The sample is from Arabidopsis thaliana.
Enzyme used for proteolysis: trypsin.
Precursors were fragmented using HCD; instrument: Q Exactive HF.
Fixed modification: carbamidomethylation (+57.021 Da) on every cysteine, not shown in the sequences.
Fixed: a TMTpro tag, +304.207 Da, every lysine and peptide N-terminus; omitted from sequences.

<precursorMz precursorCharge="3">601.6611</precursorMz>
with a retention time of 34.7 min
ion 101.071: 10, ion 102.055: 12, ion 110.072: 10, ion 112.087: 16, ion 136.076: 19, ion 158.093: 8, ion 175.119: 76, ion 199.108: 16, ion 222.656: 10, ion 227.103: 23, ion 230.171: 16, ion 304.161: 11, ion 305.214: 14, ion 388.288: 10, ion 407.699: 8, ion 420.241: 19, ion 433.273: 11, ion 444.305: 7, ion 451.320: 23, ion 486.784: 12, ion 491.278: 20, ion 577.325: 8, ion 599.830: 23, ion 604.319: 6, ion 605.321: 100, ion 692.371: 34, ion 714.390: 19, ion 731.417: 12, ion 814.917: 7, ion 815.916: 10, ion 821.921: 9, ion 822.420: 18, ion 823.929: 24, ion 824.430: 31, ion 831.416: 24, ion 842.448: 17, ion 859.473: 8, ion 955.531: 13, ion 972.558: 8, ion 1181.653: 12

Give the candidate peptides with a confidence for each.
DANPELQSAEIRR
Confidence: 99%

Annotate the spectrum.
- 605.32: b3
- 175.12: y1
- 692.37: y12++
- 831.42: b5
- 227.10: internal-PE
- 599.83: y10++
- 491.28: b2
- 714.39: y6-NH3
- 420.24: b1
- 842.45: y7-NH3
- 112.09: immonium R-NH3
- 199.11: internal-PE-CO
- 305.21: intact tag
- 955.53: y8-NH3
- 731.42: y6
- 486.78: y8++
- 102.06: immonium E
- 222.66: y3++
- 101.07: immonium Q
- 577.33: a3
- 859.47: y7
- 158.09: y1-NH3
- 972.56: y8
- 444.31: y3

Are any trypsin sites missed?
Missed sites: 1, after R12.

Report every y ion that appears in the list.
y1, y3, y6, y7, y8, y10 and y12.

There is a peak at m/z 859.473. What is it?
Ion: y7. m/z: 859.473. Corresponds to the last 7 residues (QSAEIRR), charge 1+.